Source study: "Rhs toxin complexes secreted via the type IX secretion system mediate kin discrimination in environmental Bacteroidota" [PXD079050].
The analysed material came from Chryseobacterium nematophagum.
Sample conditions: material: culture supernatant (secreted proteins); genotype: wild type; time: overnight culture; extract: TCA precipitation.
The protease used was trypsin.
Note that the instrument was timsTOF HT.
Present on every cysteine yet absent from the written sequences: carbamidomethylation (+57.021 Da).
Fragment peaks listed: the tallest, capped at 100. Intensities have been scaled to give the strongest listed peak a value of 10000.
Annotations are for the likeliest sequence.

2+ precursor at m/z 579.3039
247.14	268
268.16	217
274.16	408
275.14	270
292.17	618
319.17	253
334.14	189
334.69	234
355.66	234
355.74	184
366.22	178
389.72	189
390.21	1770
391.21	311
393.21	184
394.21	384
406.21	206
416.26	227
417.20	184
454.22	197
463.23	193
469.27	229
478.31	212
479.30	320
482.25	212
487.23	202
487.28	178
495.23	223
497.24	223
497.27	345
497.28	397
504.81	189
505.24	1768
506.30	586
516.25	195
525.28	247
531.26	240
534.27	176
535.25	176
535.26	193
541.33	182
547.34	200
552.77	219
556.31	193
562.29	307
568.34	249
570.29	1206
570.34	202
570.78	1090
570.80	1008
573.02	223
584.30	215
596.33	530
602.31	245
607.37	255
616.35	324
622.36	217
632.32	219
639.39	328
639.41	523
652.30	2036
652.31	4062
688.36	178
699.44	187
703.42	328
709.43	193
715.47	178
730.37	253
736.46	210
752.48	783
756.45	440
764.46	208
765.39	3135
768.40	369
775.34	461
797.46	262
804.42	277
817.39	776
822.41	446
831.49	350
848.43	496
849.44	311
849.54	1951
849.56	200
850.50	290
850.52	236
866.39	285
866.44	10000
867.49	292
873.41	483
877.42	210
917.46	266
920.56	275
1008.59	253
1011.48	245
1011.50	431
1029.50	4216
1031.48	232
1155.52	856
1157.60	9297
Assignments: 274.16 is b2-H2O, 275.14 is b2-NH3, 292.17 is b2, 319.17 is y3, 334.14 is int(FDA), 390.21 is y4, 393.21 is b3, 487.23 is y5-H2O, 505.24 is y5, 506.30 is b4, 570.29 is precursor-H2O^2+, 570.78 is precursor-NH3^2+, 652.31 is y6, 765.39 is y7, 768.40 is b6, 822.41 is b7-NH3, 848.43 is y8-H2O, 866.44 is y8, 1011.48 is y9-H2O, 1029.50 is y9, 1157.60 is precursor
What it could be:
#1 KYTLFDASGR - 0.99
Modifications: none
Chemical formula: C52H80N14O16
Precursor error: +4.8 ppm
Measured neutral mass: 1156.593 Da
Termini: one end was not made by the enzyme
Order not shown by the fragments: S8-R10